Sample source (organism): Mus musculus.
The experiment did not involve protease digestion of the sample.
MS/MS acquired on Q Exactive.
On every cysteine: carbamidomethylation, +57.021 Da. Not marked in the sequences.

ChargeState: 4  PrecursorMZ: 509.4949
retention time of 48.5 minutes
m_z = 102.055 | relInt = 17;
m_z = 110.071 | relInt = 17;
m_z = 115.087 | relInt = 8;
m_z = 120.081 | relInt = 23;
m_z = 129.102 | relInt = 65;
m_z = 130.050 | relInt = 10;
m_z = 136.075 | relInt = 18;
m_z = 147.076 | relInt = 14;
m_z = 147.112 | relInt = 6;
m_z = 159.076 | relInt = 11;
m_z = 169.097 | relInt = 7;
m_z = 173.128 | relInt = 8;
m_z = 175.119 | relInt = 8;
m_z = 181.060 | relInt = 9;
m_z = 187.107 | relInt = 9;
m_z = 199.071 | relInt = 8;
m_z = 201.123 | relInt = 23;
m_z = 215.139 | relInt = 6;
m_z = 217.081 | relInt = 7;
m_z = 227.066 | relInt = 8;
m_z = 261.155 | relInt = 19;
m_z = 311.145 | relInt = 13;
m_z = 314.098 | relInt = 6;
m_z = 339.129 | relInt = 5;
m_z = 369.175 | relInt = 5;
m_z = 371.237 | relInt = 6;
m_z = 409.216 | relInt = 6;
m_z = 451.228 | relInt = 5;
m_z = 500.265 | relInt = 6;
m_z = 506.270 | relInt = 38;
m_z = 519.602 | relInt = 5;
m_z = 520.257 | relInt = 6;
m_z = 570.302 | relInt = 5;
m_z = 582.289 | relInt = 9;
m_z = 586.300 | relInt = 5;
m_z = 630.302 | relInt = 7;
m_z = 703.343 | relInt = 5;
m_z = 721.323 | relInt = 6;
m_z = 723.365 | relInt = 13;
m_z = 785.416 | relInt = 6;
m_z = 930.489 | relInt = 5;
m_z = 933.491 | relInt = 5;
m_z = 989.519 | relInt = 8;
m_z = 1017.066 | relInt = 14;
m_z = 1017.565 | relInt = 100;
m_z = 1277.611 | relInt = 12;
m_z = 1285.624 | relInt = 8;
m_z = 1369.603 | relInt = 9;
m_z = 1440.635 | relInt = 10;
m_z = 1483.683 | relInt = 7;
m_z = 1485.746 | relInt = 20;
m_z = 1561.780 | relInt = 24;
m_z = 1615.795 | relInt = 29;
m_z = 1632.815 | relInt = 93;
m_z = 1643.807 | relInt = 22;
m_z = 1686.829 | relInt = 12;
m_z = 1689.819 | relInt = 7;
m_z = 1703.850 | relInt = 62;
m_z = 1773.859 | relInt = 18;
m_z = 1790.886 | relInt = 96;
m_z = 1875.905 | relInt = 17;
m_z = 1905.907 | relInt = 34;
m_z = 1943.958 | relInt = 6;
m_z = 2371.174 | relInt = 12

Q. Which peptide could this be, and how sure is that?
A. EDSAARQNTEREAAPSRF
Chance of being right: 99%
Not ruled out: none in contention

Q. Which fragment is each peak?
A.
- y16, 1790.886
- y14, 1632.815
- y15, 1703.850
- y4, 506.270
- y17, 1905.907
- y14-NH3, 1615.795
- y13, 1561.780
- F immonium, 120.081
- y16-NH3, 1773.859
- a1, 102.055
- y15-NH3, 1686.829
- y11, 1277.611
- internal-SA, 159.076
- b13-H2O, 1440.635
- b12-H2O, 1369.603
- y10++, 582.289
- b2-H2O, 227.066
- y11-H2O++, 630.302
- internal-AP, 169.097
- a2, 217.081
- b3-H2O, 314.098
- y3, 409.216
- b13-NH3++, 721.323
- internal-EAAP, 369.175
- y12++, 703.343
- y8, 933.491

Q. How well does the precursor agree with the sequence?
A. The m/z calculates to 509.4951, so the error is -0.5 ppm.

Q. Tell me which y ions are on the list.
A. y3, y4, y8, y10, y11, y12, y13, y14, y15, y16 and y17.

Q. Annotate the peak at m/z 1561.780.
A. The ion at m/z 1561.780 is y13, corresponding to the last 13 residues (RQNTEREAAPSRF), charge 1+.